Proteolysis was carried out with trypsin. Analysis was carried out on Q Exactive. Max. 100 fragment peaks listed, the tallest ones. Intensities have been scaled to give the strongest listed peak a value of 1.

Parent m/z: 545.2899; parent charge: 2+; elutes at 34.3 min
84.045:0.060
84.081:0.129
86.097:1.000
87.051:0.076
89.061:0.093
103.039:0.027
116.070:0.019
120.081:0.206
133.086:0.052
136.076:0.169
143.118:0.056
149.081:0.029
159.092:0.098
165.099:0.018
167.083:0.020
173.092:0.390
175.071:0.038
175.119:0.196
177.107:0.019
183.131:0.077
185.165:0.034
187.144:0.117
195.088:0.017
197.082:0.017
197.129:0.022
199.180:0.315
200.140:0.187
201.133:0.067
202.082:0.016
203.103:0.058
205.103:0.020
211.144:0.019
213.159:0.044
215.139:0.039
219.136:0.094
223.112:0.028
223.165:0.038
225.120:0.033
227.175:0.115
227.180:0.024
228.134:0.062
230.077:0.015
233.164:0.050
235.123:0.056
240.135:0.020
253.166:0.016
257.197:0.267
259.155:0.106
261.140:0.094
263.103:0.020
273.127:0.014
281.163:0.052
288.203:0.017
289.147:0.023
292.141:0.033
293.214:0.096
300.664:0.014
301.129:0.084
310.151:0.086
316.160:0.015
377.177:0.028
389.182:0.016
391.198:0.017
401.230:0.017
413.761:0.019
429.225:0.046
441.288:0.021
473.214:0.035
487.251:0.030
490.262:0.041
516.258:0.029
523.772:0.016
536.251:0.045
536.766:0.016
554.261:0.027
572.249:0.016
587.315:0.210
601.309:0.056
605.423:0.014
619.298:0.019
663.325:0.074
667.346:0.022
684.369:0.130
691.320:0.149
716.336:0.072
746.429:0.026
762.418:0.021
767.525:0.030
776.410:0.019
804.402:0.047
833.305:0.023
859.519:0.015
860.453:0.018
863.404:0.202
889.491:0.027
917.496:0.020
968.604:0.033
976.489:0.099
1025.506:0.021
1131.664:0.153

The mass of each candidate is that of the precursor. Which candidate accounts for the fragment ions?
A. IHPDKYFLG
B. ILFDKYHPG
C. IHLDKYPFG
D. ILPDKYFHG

Best fit: B
b and y ions matched: 1 for A, 9 for B, 3 for C and 3 for D.

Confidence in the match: 99%
Annotation:
* 86.097 = imm(L/I)
* 173.092 = y2
* 199.180 = a2
* 120.081 = imm(F)
* 863.404 = y7
* 136.076 = imm(Y)
* 84.081 = imm(K-17)
* 227.175 = b2
* 976.489 = y8
* 310.151 = y3
* 716.336 = y6
* 601.309 = y5
* 429.225 = internal KYH
* 473.214 = y4
* 292.141 = y3-18
* 554.261 = internal FDKY
* 889.491 = a7
* 762.418 = b6-18
* 917.496 = b7
* 391.198 = internal FDK